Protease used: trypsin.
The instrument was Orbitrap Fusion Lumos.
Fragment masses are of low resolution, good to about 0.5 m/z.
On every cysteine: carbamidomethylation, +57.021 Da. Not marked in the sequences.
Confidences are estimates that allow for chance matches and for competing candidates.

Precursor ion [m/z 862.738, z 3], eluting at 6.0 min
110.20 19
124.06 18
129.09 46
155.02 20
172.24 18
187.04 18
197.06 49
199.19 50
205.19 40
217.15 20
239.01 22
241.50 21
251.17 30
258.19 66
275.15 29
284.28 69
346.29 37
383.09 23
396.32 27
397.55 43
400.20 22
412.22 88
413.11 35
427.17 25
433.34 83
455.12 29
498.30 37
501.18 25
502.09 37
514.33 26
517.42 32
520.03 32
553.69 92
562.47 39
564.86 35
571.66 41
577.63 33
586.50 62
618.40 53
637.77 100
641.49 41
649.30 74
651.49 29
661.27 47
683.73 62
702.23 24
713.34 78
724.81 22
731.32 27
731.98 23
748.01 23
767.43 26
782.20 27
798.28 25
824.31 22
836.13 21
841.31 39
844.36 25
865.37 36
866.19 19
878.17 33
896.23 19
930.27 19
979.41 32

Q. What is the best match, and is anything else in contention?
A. GM[Oxidation]LHEEKPGEQILEGGSESESAQK (prob. 0.99)

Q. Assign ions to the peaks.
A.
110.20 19 imm H
124.06 18 unassigned
129.09 46 y1-H2O
155.02 20 unassigned
172.24 18 unassigned
187.04 18 b2-H2O
197.06 49 unassigned
199.19 50 unassigned
205.19 40 b2
217.15 20 y4(2+)
239.01 22 unassigned
241.50 21 unassigned
251.17 30 unassigned
258.19 66 unassigned
275.15 29 y2
284.28 69 unassigned
346.29 37 y3
383.09 23 unassigned
396.32 27 unassigned
397.55 43 unassigned
400.20 22 unassigned
412.22 88 unassigned
413.11 35 unassigned
427.17 25 unassigned
433.34 83 y4
455.12 29 b4
498.30 37 b9(2+)
501.18 25 unassigned
502.09 37 unassigned
514.33 26 unassigned
517.42 32 unassigned
520.03 32 unassigned
553.69 92 unassigned
562.47 39 y5
564.86 35 unassigned
571.66 41 unassigned
577.63 33 unassigned
586.50 62 unassigned
618.40 53 unassigned
637.77 100 unassigned
641.49 41 unassigned
649.30 74 y6
651.49 29 unassigned
661.27 47 unassigned
683.73 62 b12(2+)
702.23 24 unassigned
713.34 78 b6
724.81 22 unassigned
731.32 27 unassigned
731.98 23 y14(2+)
748.01 23 b21(3+)
767.43 26 unassigned
782.20 27 unassigned
798.28 25 unassigned
824.31 22 unassigned
836.13 21 unassigned
841.31 39 b7
844.36 25 unassigned
865.37 36 y8
866.19 19 y8 iso1
878.17 33 unassigned
896.23 19 b17-H2O(2+)
930.27 19 unassigned
979.41 32 y10

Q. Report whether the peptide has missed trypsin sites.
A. Zero missed sites.

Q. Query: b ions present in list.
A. b2, b4, b6, b7, b9, b12 and b21.

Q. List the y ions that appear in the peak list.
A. y2, y3, y4, y5, y6, y8, y10 and y14.

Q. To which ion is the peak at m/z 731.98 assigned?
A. The signal at m/z 731.98 is annotated y14(2+): the last 14 residues (QILEGGSESESAQK), charge 2+.